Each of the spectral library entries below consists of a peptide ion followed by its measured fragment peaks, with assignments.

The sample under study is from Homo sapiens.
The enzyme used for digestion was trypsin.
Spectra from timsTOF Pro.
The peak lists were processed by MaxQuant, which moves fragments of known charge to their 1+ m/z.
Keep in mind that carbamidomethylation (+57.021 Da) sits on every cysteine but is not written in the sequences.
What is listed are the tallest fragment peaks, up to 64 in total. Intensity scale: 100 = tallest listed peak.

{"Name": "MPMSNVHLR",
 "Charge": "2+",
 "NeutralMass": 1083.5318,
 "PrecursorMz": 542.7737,
 "MZ": [211.319, 247.155, 288.200, 312.140, 316.127, 318.118, 319.693, 333.154, 360.140, 385.222, 390.223, 408.238, 413.176, 425.259, 429.230, 431.214, 460.254, 468.251, 469.735, 470.226, 478.751, 501.245, 512.894, 524.333, 524.795, 538.802, 545.342, 562.754, 564.231, 578.220, 623.304, 624.310, 632.287, 638.372, 660.287, 662.311, 669.379, 682.393, 708.398, 725.407, 733.832, 734.818, 735.371, 758.446, 774.851, 779.388, 839.426, 840.417, 853.906, 856.444, 866.488, 936.471, 936.489, 953.501, 954.428, 967.558, 1010.556, 1036.538, 1066.518, 1069.523, 1085.553, 1206.620, 1207.503, 1222.506],
 "relInt": [2, 2, 4, 2, 3, 3, 2, 3, 7, 2, 3, 5, 2, 14, 3, 2, 2, 3, 3, 3, 2, 4, 3, 9, 2, 4, 7, 3, 2, 2, 2, 3, 2, 9, 2, 2, 2, 2, 2, 80, 2, 2, 3, 2, 2, 7, 4, 2, 2, 65, 11, 6, 3, 100, 4, 2, 2, 6, 2, 3, 16, 2, 3, 3],
 "ion": ["", "", "y2", "", "", "", "y5^2", "", "b3", "", "", "y3-NH3", "", "y3", "", "", "", "y8-H2O^2", "", "", "", "", "", "y4", "", "", "", "", "", "", "", "", "a6", "y5", "b6", "", "", "", "", "y6", "", "", "", "", "", "", "y7-NH3", "", "", "y7", "", "y8-NH3", "", "y8", "", "", "", "", "", "", "", "", "", ""]}
Confidence: 99%